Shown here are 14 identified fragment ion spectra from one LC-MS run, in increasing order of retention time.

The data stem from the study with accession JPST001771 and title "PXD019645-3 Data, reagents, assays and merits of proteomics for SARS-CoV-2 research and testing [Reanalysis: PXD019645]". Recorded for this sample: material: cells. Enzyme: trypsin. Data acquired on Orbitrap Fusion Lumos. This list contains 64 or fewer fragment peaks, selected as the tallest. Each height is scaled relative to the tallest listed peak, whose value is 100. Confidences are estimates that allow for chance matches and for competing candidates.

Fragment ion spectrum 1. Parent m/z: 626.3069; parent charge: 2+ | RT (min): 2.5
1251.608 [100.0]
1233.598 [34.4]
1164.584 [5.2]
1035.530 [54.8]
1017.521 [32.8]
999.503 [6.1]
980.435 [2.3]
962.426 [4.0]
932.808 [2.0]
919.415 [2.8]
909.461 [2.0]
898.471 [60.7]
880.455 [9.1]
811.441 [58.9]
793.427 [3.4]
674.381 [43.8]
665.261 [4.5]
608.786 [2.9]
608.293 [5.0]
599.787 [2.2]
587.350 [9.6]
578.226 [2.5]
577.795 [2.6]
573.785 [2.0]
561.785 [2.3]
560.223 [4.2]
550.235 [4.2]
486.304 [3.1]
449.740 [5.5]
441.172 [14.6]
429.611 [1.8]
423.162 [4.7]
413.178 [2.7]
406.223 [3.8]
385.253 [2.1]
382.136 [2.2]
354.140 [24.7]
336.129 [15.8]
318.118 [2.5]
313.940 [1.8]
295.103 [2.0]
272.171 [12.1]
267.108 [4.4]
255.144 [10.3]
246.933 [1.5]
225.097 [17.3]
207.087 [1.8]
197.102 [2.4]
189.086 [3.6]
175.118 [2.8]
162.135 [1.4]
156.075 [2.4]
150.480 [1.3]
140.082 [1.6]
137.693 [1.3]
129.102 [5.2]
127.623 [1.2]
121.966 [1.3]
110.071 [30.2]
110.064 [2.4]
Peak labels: 110.071: imm H; 175.118: y1; 189.086: a2; 197.102: internal HS-CO; 207.087: internal HS-H2O; 225.097: internal HS; 255.144: y2-NH3; 267.108: internal EH; 272.171: y2; 336.129: b3-H2O; 354.140: b3; 385.253: y3; 406.223: y7 2+; 413.178: a4; 423.162: b4-H2O; 441.172: b4; 449.740: y8 2+; 486.304: y4; 550.235: a5; 560.223: b5-H2O; 573.785: y10-H2O 2+; 578.226: b5; 587.350: y5; 665.261: b6; 674.381: y6; 793.427: y7-H2O; 811.441: y7; 880.455: y8-H2O; 898.471: y8; 962.426: b9-H2O; 980.435: b9; 1017.521: y9-H2O; 1035.530: y9; 1164.584: y10; 1251.608: parent
Peptide candidates:
  SEHSHSTTLPR - 99%

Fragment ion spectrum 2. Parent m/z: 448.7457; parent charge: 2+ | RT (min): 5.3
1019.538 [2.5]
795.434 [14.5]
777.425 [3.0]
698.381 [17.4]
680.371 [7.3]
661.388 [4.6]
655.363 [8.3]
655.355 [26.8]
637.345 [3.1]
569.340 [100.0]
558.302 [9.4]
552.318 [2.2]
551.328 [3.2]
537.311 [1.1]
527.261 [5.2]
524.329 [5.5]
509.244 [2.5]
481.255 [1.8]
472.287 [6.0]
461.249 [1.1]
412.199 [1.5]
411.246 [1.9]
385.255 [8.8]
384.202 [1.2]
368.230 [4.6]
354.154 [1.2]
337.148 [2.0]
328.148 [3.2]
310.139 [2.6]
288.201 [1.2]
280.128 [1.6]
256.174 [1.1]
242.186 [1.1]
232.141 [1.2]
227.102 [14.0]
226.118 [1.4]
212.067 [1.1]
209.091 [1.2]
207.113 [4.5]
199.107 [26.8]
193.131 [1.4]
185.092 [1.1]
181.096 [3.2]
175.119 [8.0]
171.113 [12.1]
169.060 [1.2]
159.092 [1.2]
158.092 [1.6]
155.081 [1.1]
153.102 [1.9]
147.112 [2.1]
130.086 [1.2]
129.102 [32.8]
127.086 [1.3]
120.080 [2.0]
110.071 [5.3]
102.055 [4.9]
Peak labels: 102.055: imm E; 158.092: y1-NH3; 171.113: a2; 175.119: y1; 181.096: b2-H2O; 185.092: internal PS; 199.107: b2; 209.091: internal PE-H2O; 227.102: internal PE; 288.201: y2; 310.139: b3-H2O; 328.148: b3; 368.230: y3-NH3; 385.255: y3; 472.287: y4; 551.328: y5-H2O; 552.318: y5-NH3; 569.340: y5; 680.371: y6-H2O; 698.381: y6; 777.425: y7-H2O; 795.434: y7
Peptide candidates:
  TPEPSPLR - 99%

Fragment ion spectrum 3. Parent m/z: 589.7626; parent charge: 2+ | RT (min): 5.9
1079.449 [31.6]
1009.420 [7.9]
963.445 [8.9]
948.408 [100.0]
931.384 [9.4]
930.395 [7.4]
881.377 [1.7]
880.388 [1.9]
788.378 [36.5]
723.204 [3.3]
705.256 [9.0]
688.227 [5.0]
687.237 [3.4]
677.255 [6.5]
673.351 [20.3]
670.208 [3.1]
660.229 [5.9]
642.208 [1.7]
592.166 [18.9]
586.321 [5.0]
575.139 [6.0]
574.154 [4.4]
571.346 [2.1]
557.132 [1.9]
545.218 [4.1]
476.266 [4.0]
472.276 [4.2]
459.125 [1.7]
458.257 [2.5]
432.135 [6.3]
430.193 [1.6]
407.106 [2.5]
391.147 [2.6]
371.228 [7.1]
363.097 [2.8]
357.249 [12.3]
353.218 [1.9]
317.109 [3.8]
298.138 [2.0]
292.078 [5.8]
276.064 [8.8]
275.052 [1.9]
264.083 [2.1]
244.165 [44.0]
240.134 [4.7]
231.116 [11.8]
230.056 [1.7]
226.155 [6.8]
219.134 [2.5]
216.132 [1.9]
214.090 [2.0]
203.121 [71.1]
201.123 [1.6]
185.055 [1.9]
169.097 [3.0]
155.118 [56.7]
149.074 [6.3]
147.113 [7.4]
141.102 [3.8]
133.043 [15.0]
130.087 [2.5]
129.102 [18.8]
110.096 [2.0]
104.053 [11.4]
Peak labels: 104.053: imm M; 129.102: y1-H2O; 130.087: y1-NH3; 133.043: imm C(cam); 147.113: y1; 203.121: a2; 226.155: y2-H2O; 231.116: b2; 244.165: y2; 264.083: internal MC[+57.0215]-CO; 276.064: internal C[+57.0215]D; 292.078: internal MC[+57.0215]; 317.109: internal DSN; 357.249: y3; 363.097: internal C[+57.0215]DS; 391.147: b3; 407.106: internal MC[+57.0215]D; 430.193: internal SNDL; 432.135: internal DSND; 472.276: y4; 586.321: y5; 673.351: y6; 788.378: y7; 930.395: y8-H2O; 931.384: y8-NH3; 948.408: y8; 1079.449: y9
Peptide candidates:
  VMC[+57.0215]DSNDLPK - 99%

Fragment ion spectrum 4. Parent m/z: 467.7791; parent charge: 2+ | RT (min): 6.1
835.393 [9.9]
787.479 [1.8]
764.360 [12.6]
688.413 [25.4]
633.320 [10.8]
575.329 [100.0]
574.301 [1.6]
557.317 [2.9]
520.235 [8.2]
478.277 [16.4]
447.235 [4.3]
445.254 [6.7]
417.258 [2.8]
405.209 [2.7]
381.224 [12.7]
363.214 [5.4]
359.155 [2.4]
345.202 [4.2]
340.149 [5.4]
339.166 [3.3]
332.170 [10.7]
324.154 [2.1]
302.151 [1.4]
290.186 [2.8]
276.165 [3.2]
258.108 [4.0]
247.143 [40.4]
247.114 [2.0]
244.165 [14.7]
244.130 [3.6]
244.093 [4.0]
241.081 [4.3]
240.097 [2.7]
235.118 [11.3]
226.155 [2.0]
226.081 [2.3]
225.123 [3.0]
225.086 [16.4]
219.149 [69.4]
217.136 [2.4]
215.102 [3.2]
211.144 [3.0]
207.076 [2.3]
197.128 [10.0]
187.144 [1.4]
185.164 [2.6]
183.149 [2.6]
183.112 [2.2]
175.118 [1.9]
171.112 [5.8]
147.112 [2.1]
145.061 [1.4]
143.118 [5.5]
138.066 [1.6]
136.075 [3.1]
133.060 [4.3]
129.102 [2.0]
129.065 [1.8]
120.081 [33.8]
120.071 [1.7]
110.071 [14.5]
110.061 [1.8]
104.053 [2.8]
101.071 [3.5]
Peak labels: 110.071: imm H; 120.081: imm F; 129.102: y1-H2O; 147.112: y1; 183.149: internal IP-CO; 211.144: internal IP; 219.149: a2; 226.155: y2-H2O; 235.118: internal PH; 244.165: y2; 247.143: b2; 332.170: internal PPH; 363.214: y3-H2O; 381.224: y3; 445.254: internal IPPH; 478.277: y4; 575.329: y5; 688.413: y6; 787.479: y7
Peptide candidates:
  FVIPPHPK - 99%

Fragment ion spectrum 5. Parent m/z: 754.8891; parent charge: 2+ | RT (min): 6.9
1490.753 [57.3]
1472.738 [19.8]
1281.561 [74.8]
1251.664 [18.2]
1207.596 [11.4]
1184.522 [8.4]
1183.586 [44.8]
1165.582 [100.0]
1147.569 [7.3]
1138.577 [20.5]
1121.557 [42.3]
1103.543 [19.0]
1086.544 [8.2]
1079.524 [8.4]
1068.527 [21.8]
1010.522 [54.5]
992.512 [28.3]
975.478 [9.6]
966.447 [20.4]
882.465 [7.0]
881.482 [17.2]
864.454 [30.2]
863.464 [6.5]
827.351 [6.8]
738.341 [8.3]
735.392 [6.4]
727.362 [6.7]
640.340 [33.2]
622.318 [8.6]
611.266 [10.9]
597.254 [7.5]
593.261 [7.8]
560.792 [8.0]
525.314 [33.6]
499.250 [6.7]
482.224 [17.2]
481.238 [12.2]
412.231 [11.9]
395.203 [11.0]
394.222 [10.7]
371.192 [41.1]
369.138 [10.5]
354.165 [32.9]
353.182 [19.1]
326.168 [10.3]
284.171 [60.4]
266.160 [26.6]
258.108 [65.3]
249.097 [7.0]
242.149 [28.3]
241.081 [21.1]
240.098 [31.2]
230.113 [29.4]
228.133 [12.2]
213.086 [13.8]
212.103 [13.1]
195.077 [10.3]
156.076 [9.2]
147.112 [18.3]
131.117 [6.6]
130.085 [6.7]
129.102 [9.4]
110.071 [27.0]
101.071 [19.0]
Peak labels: 101.071: a1; 110.071: imm H; 129.102: y1-H2O; 130.085: y1-NH3; 147.112: y1; 230.113: a2; 240.098: b2-H2O; 241.081: b2-NH3; 242.149: internal LQ; 258.108: b2; 266.160: y2-H2O; 284.171: y2; 353.182: b3-H2O; 354.165: b3-NH3; 371.192: b3; 394.222: y3-H2O; 395.203: y3-NH3; 412.231: y3; 481.238: b4-H2O; 482.224: b4-NH3; 499.250: b4; 525.314: y4; 560.792: y9-H2O 2+; 611.266: b5-NH3; 640.340: y5; 738.341: b6-H2O; 863.464: y7-H2O; 864.454: y7-NH3; 881.482: y7; 966.447: b8-H2O; 992.512: y8-H2O; 1010.522: y8; 1121.557: y9-NH3; 1138.577: y9; 1207.596: b10-H2O; 1251.664: y10
Peptide candidates:
  QELQEQLDLQHK - 99%

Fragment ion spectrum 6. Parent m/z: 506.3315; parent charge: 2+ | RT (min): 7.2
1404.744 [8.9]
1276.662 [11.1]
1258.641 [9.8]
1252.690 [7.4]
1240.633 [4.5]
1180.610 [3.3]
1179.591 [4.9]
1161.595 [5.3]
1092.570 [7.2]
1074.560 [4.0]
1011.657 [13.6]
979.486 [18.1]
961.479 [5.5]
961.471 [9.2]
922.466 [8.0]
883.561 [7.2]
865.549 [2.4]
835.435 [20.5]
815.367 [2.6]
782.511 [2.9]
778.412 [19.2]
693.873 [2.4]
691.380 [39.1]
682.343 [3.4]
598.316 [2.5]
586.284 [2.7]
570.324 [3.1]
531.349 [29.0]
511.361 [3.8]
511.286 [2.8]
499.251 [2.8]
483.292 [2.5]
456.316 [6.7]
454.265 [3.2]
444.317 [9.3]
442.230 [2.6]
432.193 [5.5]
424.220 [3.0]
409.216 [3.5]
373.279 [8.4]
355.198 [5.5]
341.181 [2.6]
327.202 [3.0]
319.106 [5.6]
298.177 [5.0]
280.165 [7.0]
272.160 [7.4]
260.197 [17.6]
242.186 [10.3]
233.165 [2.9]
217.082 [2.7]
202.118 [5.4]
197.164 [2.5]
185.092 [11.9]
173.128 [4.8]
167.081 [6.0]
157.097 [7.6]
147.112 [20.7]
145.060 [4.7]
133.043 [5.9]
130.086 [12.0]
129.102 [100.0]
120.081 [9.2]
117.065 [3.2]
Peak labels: 129.102: y1-H2O; 130.086: y1-NH3; 147.112: y1; 242.186: y2-H2O; 260.197: y2; 327.202: b6 2+; 456.316: y4; 782.511: y7; 865.549: b8; 883.561: y8; 1011.657: parent
Peptide candidates:
  KTVNIPVLK - 90%

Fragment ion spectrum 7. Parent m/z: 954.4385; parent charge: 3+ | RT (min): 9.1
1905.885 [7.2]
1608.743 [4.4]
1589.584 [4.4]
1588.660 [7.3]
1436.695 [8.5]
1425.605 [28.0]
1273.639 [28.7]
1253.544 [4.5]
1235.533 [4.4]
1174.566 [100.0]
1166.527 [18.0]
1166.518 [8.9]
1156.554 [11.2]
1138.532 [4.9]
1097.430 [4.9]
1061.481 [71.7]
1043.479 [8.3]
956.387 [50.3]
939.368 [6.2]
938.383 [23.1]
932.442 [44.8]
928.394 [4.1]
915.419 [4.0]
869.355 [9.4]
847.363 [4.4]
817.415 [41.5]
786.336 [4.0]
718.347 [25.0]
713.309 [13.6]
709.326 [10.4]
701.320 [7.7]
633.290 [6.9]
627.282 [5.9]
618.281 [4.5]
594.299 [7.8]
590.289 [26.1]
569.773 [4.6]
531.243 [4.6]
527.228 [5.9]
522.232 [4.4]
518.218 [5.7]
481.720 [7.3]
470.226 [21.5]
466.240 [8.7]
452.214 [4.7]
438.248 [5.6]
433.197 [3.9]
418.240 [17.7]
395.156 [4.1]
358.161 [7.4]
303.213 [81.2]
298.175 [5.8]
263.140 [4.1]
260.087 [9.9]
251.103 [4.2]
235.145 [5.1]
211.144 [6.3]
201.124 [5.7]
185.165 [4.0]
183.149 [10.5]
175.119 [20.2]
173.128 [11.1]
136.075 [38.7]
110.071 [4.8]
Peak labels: 110.071: imm H; 136.075: imm Y; 173.128: a2; 175.119: y1; 183.149: internal PL-CO; 201.124: b2; 211.144: internal PL; 235.145: internal YV-CO; 260.087: internal SGD; 263.140: internal YV; 298.175: internal SPL; 303.213: y2; 358.161: internal IED; 418.240: y3; 438.248: a4; 466.240: b4; 470.226: internal PLSGD; 518.218: b9-H2O 2+; 527.228: b9 2+; 531.243: y9 2+; 590.289: y5; 594.299: b5; 618.281: b11-H2O 2+; 627.282: b11 2+; 633.290: internal PLSGDY; 701.320: y6-NH3; 709.326: b6; 713.309: b13 2+; 718.347: y6; 817.415: y7; 869.355: b7; 915.419: y8-NH3; 928.394: a8; 932.442: y8; 938.383: b8-H2O; 939.368: b8-NH3; 956.387: b8; 1043.479: y9-H2O; 1061.481: y9; 1138.532: a10; 1156.554: y10-H2O; 1166.527: b10; 1174.566: y10; 1273.639: y11; 1425.605: b13; 1436.695: y12; 1588.660: b14; 1608.743: y14
Peptide candidates:
  TVQHQDC[+57.0215]SPLSGDYVIEDVQGDDKR - 99%

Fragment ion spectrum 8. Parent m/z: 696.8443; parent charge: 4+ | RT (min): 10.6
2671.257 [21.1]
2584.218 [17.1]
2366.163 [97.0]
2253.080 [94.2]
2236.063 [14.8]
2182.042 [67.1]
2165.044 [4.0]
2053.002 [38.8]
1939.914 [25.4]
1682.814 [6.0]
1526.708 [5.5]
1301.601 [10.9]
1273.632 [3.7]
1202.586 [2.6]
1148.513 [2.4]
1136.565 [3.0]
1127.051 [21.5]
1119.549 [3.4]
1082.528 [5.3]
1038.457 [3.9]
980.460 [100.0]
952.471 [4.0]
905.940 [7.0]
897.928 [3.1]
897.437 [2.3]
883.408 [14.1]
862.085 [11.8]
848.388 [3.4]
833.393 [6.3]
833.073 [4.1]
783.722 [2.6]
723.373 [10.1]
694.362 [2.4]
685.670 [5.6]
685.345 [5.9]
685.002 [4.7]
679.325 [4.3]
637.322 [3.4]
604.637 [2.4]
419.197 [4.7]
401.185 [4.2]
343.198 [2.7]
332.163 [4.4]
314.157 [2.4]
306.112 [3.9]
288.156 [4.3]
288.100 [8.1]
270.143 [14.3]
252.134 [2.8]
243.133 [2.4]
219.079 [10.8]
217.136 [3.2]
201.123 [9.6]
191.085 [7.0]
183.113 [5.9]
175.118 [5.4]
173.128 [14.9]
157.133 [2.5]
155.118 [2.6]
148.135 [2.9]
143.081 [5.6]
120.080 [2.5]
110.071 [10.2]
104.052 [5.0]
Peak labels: 104.052: imm M; 110.071: imm H; 120.080: imm F; 173.128: a2; 175.118: y1; 183.113: b2-H2O; 191.085: internal SM-CO; 201.123: b2; 219.079: internal SM; 243.133: internal EL; 270.143: b3-H2O; 288.100: internal SSM-H2O; 288.156: b3; 306.112: internal SSM; 332.163: internal SML; 401.185: b4-H2O; 419.197: b4; 685.002: y17 3+; 723.373: y6; 833.073: y21 3+; 833.393: y14-NH3 2+; 862.085: y22 3+; 883.408: y7; 905.940: y15 2+; 980.460: y8; 1082.528: y18-H2O 2+; 1127.051: y19 2+; 1301.601: y11; 1526.708: y13; 1682.814: y14; 1939.914: y16; 2053.002: y17; 2182.042: y18; 2236.063: y19-NH3; 2253.080: y19; 2366.163: y20; 2584.218: y22; 2671.257: y23
Peptide candidates:
  LSSMLAELEQRPQPSHPC[+57.0215]SNSIFR - 99%

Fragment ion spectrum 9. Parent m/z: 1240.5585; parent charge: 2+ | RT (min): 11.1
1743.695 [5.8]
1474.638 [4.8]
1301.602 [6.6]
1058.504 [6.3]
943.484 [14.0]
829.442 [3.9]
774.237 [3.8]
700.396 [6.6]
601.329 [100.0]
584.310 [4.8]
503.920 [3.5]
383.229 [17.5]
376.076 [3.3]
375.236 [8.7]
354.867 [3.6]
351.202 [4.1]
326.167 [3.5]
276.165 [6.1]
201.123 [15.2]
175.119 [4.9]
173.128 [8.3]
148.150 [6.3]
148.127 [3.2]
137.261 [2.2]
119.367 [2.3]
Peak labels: 173.128: a2; 175.119: y1; 201.123: b2; 276.165: y2; 375.236: y3; 383.229: b4-H2O; 584.310: y5-NH3; 601.329: y5; 700.396: y6; 829.442: y7; 943.484: y8; 1058.504: y9; 1301.602: y11
Peptide candidates:
  SLLSVSSGM[+15.9949]EGDNEDNEVPEVTR - 90%

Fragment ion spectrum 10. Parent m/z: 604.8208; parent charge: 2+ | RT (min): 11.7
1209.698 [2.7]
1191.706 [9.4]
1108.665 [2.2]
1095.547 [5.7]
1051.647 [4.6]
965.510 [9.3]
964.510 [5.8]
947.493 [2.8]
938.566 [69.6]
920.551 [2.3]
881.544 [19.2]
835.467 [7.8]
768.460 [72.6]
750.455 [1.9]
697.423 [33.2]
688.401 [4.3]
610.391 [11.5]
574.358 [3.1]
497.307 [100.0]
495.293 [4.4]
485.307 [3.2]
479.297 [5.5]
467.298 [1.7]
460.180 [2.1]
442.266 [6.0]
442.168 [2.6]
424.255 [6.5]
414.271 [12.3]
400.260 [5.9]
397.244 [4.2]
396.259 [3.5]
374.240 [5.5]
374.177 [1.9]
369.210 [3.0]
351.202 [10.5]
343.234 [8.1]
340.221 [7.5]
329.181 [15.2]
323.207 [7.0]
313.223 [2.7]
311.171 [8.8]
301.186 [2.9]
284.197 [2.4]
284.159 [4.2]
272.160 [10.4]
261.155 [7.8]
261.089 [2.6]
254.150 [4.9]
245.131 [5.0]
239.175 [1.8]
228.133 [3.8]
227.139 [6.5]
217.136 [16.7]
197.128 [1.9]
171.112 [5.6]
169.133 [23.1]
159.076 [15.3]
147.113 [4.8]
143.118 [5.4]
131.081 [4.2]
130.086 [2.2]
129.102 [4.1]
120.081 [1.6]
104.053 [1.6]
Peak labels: 104.053: imm M; 120.081: imm F; 129.102: y1-H2O; 130.086: y1-NH3; 147.113: y1; 217.136: a2; 245.131: b2; 261.155: y2; 374.177: b3; 374.240: y3; 574.358: y5; 688.401: y6; 835.467: y7; 964.510: y8; 1095.547: y9
Peptide candidates:
  LMEFNSLINK - 90%

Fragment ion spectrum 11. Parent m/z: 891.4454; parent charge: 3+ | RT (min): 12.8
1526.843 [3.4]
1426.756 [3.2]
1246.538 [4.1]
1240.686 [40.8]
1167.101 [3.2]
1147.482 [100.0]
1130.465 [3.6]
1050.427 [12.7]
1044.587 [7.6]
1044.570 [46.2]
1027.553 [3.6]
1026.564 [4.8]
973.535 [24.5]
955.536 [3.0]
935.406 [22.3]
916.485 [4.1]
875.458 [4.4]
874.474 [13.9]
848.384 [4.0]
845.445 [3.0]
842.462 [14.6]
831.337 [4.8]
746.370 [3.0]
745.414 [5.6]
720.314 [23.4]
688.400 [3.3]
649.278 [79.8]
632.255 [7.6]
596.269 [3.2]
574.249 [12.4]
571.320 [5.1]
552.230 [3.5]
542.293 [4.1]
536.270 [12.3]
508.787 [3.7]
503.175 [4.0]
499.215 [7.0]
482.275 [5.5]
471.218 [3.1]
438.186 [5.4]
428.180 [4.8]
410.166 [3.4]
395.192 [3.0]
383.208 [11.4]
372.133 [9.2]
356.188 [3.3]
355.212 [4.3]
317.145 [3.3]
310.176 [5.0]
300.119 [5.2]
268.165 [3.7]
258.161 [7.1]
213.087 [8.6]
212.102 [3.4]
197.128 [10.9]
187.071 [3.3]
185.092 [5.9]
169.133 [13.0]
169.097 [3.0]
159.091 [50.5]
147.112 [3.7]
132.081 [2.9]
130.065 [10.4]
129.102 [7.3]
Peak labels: 129.102: y1-H2O; 147.112: y1; 159.091: imm W; 169.097: internal AP; 169.133: internal PV-CO; 185.092: internal PD-CO; 187.071: internal GE; 197.128: internal PV; 212.102: internal PN; 213.087: internal PD; 268.165: internal VAP; 300.119: internal PDS; 355.212: b3-H2O; 372.133: internal PNC[+57.0215]; 383.208: internal PVW; 428.180: internal PDSQ; 438.186: y3; 482.275: internal PVWV; 499.215: internal PDSQA; 503.175: internal PNC[+57.0215]M; 552.230: y4; 571.320: b11 2+; 574.249: y10 2+; 596.269: internal PDSQAP; 632.255: y5-NH3; 649.278: y5; 688.400: b6; 720.314: y6; 745.414: b7; 831.337: y7-NH3; 848.384: y7; 874.474: b8; 935.406: y8; 955.536: b9-H2O; 973.535: b9; 1026.564: b10-H2O; 1027.553: b10-NH3; 1044.570: b10; 1050.427: y9; 1130.465: y10-NH3; 1147.482: y10; 1240.686: b12; 1246.538: y11; 1426.756: b13
Peptide candidates:
  KPFTTLGEVAPVWVPDSQAPNC[+57.0215]MK - 99%

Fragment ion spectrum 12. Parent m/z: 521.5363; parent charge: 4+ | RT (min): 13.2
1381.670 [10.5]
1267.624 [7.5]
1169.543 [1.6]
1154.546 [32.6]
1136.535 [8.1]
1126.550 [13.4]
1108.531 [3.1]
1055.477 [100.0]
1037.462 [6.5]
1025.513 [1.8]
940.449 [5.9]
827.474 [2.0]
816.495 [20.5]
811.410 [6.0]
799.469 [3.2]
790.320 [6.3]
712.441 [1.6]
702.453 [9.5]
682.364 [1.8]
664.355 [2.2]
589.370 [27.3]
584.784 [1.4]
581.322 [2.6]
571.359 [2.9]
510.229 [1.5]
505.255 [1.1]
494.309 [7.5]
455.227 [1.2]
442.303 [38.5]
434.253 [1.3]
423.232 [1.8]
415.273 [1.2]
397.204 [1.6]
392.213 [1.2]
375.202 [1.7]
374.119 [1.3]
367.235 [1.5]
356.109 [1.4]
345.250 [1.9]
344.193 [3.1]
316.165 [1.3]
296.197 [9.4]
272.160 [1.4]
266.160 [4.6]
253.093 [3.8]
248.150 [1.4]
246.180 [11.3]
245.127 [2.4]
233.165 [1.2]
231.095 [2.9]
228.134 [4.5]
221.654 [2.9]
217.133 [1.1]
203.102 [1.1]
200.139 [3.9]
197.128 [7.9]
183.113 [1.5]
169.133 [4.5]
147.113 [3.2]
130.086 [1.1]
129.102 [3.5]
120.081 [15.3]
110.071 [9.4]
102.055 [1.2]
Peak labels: 102.055: imm E; 110.071: imm H; 120.081: imm F; 129.102: y1-H2O; 130.086: y1-NH3; 147.113: y1; 169.133: internal PV-CO; 197.128: internal PV; 200.139: internal LN-CO; 203.102: internal TE-CO; 217.133: internal FP-CO; 221.654: y4 2+; 228.134: internal LN; 231.095: internal TE; 245.127: internal FP; 246.180: y2; 248.150: b2-H2O; 266.160: b2; 296.197: internal PVV; 316.165: internal PAF; 344.193: internal FPV; 345.250: y3; 356.109: internal EED-H2O; 374.119: internal EED; 375.202: internal NIF; 397.204: b7-H2O 2+; 434.253: b4; 442.303: y4; 581.322: b5; 589.370: y5; 664.355: b6-H2O; 682.364: b6; 702.453: y6; 799.469: y7-NH3; 811.410: b7; 816.495: y7; 940.449: b8; 1037.462: b9-H2O; 1055.477: b9; 1126.550: a10; 1136.535: b10-H2O; 1154.546: b10; 1267.624: b11; 1381.670: b12
Peptide candidates:
  HKPAFTEEDVLNIFPVVK - 99%

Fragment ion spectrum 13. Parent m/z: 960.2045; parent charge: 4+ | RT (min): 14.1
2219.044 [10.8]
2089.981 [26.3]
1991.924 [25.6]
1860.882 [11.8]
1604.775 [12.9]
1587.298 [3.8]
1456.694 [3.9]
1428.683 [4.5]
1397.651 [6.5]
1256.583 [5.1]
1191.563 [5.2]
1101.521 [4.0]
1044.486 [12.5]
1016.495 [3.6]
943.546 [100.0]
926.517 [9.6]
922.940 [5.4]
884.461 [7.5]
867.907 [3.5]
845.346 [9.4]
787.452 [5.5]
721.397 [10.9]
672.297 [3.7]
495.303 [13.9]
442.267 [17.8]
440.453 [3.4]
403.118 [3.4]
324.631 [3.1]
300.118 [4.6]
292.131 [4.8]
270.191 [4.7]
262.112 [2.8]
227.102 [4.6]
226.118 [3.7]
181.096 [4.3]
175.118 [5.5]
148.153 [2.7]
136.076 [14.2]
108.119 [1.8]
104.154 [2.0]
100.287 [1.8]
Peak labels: 136.076: imm Y; 175.118: y1; 226.118: internal PQ; 227.102: internal PE; 270.191: b2; 292.131: internal YQ; 300.118: internal PDS; 495.303: b4; 672.297: b11 2+; 721.397: b6; 884.461: b7; 926.517: y8-NH3; 943.546: y8; 1016.495: a8; 1044.486: b8; 1101.521: y18-NH3 2+; 1191.563: y19 2+; 1256.583: b10; 1397.651: y23 2+; 1428.683: a12; 1456.694: b12; 1604.775: y13; 1860.882: y15; 1991.924: y16; 2219.044: y18
Peptide candidates:
  RLPQPEYC[+57.0215]PDSLYQVMQQC[+57.0215]WEADPAVRPTFR - 90%

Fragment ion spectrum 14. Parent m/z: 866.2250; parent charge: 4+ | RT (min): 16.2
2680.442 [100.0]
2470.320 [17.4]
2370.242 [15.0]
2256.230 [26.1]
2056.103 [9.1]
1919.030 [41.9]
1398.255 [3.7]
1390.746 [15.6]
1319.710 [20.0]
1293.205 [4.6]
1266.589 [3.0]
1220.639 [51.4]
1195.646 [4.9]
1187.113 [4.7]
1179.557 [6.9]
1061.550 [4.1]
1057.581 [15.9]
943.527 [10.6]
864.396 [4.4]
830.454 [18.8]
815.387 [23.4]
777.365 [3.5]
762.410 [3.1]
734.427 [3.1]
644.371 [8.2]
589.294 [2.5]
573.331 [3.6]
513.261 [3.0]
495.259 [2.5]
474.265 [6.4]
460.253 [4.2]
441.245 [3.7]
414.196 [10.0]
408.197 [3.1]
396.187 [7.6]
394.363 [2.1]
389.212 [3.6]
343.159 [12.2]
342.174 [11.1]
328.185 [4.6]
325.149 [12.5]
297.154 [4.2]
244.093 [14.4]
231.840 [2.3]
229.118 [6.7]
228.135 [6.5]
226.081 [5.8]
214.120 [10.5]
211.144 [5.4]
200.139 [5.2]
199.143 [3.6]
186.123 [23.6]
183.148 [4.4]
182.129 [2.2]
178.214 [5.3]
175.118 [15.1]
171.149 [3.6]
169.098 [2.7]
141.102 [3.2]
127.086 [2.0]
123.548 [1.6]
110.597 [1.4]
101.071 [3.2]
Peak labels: 101.071: imm Q; 171.149: internal VV-CO; 175.118: y1; 183.148: internal LP-CO; 186.123: a2; 199.143: internal VV; 200.139: internal VQ-CO; 211.144: internal LP; 214.120: b2; 228.135: internal VQ; 229.118: internal VE; 325.149: b3-NH3; 328.185: internal VVE; 342.174: b3; 408.197: y7 2+; 441.245: b4; 474.265: y4; 589.294: y5; 815.387: y7; 1195.646: y11; 1919.030: y17; 2056.103: y18; 2256.230: y20; 2470.320: y22; 2680.442: y24
Peptide candidates:
  NVQVVELPIVDSLHPRPPYLPLAVPEDLADR - 90%